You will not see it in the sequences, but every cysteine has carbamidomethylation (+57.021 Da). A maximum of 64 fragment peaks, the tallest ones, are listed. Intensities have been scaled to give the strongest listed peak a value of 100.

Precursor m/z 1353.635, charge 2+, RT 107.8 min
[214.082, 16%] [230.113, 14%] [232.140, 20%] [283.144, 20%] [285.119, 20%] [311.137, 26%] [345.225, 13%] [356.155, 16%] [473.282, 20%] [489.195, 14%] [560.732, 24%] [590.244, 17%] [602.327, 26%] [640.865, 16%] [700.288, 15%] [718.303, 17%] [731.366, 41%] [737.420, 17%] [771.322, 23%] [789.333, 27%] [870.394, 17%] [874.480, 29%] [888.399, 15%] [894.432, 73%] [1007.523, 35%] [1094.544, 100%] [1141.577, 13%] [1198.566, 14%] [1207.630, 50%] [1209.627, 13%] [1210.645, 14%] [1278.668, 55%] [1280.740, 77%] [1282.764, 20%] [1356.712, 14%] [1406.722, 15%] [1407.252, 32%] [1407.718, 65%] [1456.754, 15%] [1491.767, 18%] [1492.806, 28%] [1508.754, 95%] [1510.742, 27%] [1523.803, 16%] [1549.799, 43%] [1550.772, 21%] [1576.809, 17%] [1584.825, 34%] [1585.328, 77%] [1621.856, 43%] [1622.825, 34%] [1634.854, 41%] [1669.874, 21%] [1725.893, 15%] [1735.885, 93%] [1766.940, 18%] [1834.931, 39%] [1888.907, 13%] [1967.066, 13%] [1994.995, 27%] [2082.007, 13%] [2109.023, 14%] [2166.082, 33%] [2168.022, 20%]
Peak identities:
- 232.140: y2 +GR
- 345.225: y3 +L
- 473.282: y4 +Q
- 602.327: y5 +E
- 731.366: y6 +E
- 894.432: y7 +Y
- 1007.523: y8 +L
- 1094.544: y9 +S
- 1207.630: y10 +L
- 1278.668: y11 +A
- 1407.718: y12 +E
- 1508.754: y13 +T
- 1621.856: y14 +L
- 1735.885: y15 +N
- 1834.931: y16 +V
- 1994.995: y17 +C
- 2109.023: y18 +N
- 1198.566: y21++ +TQ[+0.9840]G
- 311.137: b2 +YF
- 283.144: a2
Suggested sequence: YFTQ[+0.9840]GNCVNLTEALSLYEEQLGR
Probability correct: 0.75
Other possibilities: YFTQGNCVNLTEALSLYEEQLGR at M+1 0.15; YFTQGN[+0.9840]CVNLTEALSLYEEQLGR 0.10
Measured neutral mass: 2705.255 Da

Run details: The sample derives from Homo sapiens. The proteins underwent trypsin digestion. The peptide ions were fragmented by HCD.